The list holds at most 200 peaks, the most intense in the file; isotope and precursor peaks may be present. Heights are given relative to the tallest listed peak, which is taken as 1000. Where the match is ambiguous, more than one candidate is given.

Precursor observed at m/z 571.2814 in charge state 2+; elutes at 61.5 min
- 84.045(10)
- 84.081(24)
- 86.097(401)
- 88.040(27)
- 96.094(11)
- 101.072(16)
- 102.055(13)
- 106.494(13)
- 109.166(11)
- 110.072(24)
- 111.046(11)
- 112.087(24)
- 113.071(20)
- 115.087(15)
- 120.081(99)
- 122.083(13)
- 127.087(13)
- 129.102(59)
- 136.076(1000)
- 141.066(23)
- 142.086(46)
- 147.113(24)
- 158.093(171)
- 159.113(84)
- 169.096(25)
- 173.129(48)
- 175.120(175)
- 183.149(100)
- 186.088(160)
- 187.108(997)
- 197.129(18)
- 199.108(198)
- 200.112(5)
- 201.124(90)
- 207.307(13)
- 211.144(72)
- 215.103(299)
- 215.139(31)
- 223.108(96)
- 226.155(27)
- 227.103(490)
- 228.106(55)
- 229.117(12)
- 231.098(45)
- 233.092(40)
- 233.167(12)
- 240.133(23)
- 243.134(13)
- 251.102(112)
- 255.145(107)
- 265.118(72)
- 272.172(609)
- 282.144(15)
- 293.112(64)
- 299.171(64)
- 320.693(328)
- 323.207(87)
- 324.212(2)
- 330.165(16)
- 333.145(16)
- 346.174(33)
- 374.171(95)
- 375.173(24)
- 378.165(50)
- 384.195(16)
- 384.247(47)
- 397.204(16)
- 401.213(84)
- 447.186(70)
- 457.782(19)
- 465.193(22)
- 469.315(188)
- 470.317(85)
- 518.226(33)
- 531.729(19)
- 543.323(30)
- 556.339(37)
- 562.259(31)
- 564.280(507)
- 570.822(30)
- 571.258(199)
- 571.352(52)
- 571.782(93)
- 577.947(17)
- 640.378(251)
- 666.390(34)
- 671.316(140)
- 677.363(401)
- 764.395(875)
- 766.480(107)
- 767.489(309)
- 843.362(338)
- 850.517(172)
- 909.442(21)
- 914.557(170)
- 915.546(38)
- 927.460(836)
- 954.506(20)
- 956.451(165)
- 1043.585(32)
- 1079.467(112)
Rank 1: DVYSLYEPR
Estimated probability: 99%
Modified residues: none
Monoisotopic mass: 1140.5451 Da
Error: +2.7 ppm
Share of listed intensity explained: 64%
Bond coverage: 7 of 8
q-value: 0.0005
Species: Homo sapiens
Residues whose order the peaks leave open: D1-V2
Annotated peaks:
- y1, 175.120
- y2, 272.172
- y3, 401.213
- y4, 564.280
- y5, 677.363
- y6, 764.395
- y7, 927.460
- b2, 215.103
- b3, 378.165
- b4, 465.193
- y1-NH3, 158.093
- y2-NH3, 255.145
- y3-NH3, 384.195
- y7-H2O, 909.442
- b4-H2O, 447.186
- a1, 88.040
- a2, 187.108
- internal SL-CO, 173.129
- internal EP-CO, 199.108
- internal SL, 201.124
- internal YS-CO, 223.108
- internal EP, 227.103
- internal YS-H2O, 233.092
- internal YS, 251.102
- internal YE-CO, 265.118
- internal YE, 293.112
- imm. E-H2O, 84.045
- imm. L/I, 86.097
- imm. E, 102.055
- imm. R-NH3, 112.087
- imm. Y, 136.076
- internal EP-CO iso1, 200.112
- internal EP iso1, 228.106
Probable second peptide in the scan: NAIGDYFADR, 2+, precursor 571.27. Ions: b2 186.088, b3 299.171, y5 671.316, y7 843.362, y8 956.451

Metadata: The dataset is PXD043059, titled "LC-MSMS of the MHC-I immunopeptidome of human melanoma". Sample organism: Homo sapiens. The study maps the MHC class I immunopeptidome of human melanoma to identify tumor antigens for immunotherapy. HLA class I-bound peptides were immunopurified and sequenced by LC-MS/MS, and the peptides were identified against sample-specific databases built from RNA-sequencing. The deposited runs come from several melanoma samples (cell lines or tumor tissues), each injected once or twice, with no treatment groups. Conditions of this sample: extract: MHC class I immunoprecipitated peptides. Protease treatment was omitted before the peptides were measured. Mass spectrometer used: orbitrap.